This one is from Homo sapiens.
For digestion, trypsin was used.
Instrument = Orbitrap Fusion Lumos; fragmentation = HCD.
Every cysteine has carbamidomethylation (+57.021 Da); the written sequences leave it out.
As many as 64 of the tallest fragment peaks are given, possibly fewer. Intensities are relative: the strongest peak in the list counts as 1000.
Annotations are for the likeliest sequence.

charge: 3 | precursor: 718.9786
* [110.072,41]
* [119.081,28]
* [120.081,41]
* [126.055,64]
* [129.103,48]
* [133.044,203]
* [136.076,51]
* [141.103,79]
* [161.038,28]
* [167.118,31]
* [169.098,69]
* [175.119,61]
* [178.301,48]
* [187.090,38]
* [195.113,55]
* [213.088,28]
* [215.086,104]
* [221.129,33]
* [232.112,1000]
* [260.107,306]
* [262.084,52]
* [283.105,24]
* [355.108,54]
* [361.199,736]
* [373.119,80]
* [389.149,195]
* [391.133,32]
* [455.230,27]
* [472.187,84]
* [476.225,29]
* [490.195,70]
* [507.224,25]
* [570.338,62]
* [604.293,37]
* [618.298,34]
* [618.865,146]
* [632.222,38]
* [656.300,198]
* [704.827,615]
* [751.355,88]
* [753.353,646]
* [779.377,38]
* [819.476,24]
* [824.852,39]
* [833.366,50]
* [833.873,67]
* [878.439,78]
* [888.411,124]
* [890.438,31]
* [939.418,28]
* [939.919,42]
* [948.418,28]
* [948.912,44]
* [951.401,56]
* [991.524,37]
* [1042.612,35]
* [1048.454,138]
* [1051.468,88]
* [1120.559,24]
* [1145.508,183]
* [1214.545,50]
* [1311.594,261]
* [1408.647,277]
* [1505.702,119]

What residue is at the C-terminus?
Arginine (R)

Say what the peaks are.
175.12 y1; 361.20 y2; 476.23 y3; 751.36 y5; 888.41 y6; 1051.47 y7; 1214.55 y8; 1311.59 y9; 656.30 y9++; 1408.65 y10; 704.83 y10++; 1505.70 y11; 753.35 y11++; 833.37 y12++; 948.42 y14++; 260.11 b2; 389.15 b3; 490.20 b4; 824.85 y12-NH3++; 939.42 y14-H2O++; 472.19 b4-H2O; 632.22 b5-H2O; 133.04 a1; 232.11 a2; 167.12 int PP-CO; 195.11 int PP; 455.23 int PPPY; 618.30 int PPPYY; 110.07 immonium H; 120.08 immonium F; 136.08 immonium Y; 833.87 y12++ iso1; 939.92 y14-H2O++ iso1; 948.91 y14++ iso1

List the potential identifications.
CVETCPPPYYHFQDWR, 99%

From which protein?
Insulin receptor (INSR, P06213), residues 264 to 279.

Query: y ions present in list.
y1, y2, y3, y5, y6, y7, y8, y9, y10, y11, y12 and y14.

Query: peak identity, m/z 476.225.
m/z 476.225 represents y3, namely the last 3 residues (DWR), charge 1+.

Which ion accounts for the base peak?
Ion a2 is the peak at m/z 232.112: the first 2 residues (CV), charge 1+, minus CO.